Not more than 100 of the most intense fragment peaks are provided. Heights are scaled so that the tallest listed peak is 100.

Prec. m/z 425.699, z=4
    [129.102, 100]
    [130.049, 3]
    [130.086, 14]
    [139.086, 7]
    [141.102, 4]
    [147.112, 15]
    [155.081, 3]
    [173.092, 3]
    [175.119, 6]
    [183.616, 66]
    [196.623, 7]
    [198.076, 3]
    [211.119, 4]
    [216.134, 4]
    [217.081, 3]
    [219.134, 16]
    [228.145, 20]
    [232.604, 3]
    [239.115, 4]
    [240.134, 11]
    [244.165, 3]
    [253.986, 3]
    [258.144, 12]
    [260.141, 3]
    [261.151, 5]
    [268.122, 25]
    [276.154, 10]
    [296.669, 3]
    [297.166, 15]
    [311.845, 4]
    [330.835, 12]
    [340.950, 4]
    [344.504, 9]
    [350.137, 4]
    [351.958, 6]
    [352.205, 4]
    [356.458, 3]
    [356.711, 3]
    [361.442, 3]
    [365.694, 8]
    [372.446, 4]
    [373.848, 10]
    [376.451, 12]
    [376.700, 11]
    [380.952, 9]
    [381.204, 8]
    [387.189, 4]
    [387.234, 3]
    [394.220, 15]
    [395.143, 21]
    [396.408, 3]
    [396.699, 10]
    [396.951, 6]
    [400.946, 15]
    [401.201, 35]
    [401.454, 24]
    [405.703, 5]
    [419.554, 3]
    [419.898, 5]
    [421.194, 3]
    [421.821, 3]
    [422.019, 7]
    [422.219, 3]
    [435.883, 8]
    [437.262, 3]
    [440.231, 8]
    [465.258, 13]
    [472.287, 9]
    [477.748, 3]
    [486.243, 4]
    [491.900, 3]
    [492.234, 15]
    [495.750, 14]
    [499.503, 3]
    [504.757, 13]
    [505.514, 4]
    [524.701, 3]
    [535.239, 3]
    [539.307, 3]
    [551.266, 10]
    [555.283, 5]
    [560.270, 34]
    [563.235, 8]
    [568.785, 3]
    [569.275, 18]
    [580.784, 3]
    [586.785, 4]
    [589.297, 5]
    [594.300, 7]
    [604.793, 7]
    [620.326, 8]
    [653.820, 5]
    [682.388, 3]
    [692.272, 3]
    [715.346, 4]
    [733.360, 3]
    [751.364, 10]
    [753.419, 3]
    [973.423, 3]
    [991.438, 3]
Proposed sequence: ARS(+79.97)PAEEKMKSEEK
Reliability: 99%
Modified residues: phosphorylation on S3
Share of listed intensity explained: 51%
Protein: Serine/threonine-protein kinase PRP4 homolog (Prp4k, Q61136)
Protein positions: 256-269
What each peak is: 129.102 (y1-H2O), 401.201 (prec-H3PO4^4), 560.270 (y9-H2O^2), 401.454 (prec-H3PO4^4+i), 395.143 (b3), 228.145 (b2), 569.275 (y9^2), 394.220 (b4-H3PO4), 492.234 (y4), 297.166 (b3-H3PO4), 147.112 (y1), 495.750 (y8-H2O^2), 130.086 (y1-NH3), 465.258 (b5-H3PO4), 504.757 (y8^2), 258.144 (y2-H2O), 751.364 (y6), 276.154 (y2), 440.231 (y7^2), 563.235 (b5), 620.326 (y5), 435.883 (y11^3), 594.300 (b6-H3PO4), 555.283 (PAEEK internal), 211.119 (b2-NH3), 387.189 (y3-H2O), 535.239 (a5), 421.194 (prec-H2O^4), 733.360 (y6-H2O), 198.076 (b3^2), 692.272 (b6)

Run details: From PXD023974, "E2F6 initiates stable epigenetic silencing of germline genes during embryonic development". Organism(s): Mus musculus. Sample details: strain: E14TG2a embryonic stem cells; material: nuclear extract; genotype: 3xHA-E2F6 expressing; treatment: anti-HA immunoprecipitation. The measurements were made on Q Exactive Plus.